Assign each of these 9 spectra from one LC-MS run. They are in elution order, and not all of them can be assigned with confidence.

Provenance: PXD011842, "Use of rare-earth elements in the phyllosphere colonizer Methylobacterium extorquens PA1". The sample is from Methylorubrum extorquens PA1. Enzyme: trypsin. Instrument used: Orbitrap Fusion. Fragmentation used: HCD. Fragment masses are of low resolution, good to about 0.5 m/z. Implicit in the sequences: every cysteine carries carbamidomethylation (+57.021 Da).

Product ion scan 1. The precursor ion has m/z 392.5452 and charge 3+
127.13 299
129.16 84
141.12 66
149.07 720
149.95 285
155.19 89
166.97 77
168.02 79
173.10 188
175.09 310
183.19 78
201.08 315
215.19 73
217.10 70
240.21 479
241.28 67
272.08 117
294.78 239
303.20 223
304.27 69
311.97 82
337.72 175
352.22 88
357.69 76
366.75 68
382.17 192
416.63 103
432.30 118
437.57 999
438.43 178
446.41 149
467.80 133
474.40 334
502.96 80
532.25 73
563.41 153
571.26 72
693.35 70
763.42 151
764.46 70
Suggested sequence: no reliable match

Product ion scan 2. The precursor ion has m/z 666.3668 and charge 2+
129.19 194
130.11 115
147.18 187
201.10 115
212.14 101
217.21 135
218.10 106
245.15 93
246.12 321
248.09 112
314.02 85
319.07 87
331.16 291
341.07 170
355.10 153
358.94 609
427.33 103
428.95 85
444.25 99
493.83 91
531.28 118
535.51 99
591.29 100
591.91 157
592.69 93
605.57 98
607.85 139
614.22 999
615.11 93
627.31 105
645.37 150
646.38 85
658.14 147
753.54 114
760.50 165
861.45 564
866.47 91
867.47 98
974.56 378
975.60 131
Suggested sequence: unidentified

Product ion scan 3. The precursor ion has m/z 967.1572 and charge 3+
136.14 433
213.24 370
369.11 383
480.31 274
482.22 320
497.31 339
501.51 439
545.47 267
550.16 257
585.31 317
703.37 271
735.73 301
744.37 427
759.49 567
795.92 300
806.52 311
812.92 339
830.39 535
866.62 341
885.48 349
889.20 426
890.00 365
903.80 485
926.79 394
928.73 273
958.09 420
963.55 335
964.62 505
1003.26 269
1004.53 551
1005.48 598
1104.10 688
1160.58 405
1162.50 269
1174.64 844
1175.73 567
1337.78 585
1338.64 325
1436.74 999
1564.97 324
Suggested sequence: no confident match

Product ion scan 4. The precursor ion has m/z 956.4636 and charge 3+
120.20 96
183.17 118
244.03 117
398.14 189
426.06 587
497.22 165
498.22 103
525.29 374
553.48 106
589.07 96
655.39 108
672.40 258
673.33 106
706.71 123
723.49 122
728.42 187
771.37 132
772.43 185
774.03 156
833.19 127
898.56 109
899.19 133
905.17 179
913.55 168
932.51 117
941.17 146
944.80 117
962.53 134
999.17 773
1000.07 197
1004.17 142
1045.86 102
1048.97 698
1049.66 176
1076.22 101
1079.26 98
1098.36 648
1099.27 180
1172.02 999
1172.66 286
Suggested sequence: not identified

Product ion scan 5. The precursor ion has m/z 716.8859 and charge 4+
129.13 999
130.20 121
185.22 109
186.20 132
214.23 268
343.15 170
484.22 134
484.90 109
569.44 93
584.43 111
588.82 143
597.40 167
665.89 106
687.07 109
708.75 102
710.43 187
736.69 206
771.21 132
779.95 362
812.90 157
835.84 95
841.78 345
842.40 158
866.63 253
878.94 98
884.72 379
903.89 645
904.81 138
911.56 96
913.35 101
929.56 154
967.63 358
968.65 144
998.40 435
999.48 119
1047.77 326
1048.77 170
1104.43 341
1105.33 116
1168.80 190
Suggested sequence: not identified

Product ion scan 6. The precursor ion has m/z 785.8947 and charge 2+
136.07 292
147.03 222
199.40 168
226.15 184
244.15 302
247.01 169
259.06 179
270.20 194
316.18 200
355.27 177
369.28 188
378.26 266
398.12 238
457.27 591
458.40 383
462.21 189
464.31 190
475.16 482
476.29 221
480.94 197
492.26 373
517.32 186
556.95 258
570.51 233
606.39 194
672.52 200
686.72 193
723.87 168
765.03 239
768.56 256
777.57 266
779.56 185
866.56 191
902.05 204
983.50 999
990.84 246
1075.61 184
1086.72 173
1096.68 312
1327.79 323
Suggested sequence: none found

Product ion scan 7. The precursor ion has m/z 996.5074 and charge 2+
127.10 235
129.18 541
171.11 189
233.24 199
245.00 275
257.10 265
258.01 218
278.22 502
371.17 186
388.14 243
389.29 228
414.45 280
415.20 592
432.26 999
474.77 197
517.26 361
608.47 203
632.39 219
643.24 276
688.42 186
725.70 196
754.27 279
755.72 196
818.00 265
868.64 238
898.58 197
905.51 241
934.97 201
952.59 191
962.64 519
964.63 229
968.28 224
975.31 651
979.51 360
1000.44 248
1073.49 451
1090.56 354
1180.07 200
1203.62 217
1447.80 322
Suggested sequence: unknown

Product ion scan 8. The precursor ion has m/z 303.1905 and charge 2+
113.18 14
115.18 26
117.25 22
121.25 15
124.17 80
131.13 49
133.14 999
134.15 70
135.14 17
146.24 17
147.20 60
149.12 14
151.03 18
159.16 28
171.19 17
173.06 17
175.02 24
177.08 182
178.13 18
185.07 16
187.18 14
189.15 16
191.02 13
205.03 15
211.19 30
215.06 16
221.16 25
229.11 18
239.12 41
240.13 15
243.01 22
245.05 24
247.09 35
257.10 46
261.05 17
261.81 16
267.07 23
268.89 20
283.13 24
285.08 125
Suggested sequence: not identified

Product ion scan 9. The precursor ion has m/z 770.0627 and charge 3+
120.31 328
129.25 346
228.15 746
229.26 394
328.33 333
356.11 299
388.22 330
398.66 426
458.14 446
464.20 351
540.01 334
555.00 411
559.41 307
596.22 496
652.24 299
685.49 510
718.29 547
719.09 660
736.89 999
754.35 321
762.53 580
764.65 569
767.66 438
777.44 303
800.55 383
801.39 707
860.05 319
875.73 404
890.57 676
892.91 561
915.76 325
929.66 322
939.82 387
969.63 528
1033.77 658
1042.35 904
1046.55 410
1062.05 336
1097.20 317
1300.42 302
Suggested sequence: unidentified